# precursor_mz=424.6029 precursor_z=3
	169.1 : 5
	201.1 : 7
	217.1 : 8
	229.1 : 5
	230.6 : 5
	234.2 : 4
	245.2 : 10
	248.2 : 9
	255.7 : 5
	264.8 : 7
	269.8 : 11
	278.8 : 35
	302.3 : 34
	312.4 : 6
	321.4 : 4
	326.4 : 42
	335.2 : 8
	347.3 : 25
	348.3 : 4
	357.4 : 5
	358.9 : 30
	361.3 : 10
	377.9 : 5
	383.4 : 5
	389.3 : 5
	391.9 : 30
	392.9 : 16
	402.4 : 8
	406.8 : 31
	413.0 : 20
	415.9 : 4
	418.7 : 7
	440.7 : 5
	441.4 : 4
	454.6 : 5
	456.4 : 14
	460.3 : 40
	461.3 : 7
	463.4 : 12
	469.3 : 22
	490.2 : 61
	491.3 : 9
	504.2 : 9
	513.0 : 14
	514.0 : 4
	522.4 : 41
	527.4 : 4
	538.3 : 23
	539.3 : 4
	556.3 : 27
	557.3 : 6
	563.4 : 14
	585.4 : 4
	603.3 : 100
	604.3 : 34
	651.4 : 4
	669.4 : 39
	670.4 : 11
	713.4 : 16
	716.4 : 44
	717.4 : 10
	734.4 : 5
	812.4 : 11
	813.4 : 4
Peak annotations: 603.3 (y5); 490.2 (y4); 716.4 (y6); 326.4 (b6-H2O 2+); 669.4 (b6); 278.8 (b5 2+); 604.3 (y5 13C); 302.3 (y5 2+); 391.9 (b7 2+); 358.9 (y6 2+); 556.3 (b5); 538.3 (b5-H2O); 469.3 (b4); 456.4 (b8 2+); 563.4 (b10 2+ or y10-H2O 2+); 513.0 (b9 2+); 269.8 (b5-H2O 2+); 670.4 (b6 13C); 361.3 (y3); 717.4 (y6 13C); 248.2 (y2); 504.2 (b9-NH3 2+ or b9-H2O 2+); 491.3 (y4 13C); 335.2 (b6 2+); 402.4 (y7 2+); 557.3 (b5 13C); 651.4 (b6-H2O)
Peptide candidates:
1) KINLSLLELTK 99%
Modifications: none
Formula: C58H106N14O17
Calculated monoisotopic mass: 1270.7860 Da
Mass error: +0.7 ppm
Intensity explained: 65%
Bond coverage: 6 of 10
Measured neutral mass: 1270.787 Da

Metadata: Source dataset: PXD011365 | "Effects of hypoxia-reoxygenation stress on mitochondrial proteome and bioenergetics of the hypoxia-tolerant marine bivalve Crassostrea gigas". Sample origin: Magallana gigas. The sample: material: gill mitochondria; extract: phosphoprotein-enriched mitochondrial proteins. The proteins were cleaved with trypsin. Expect fragment mass errors of up to 0.5 m/z.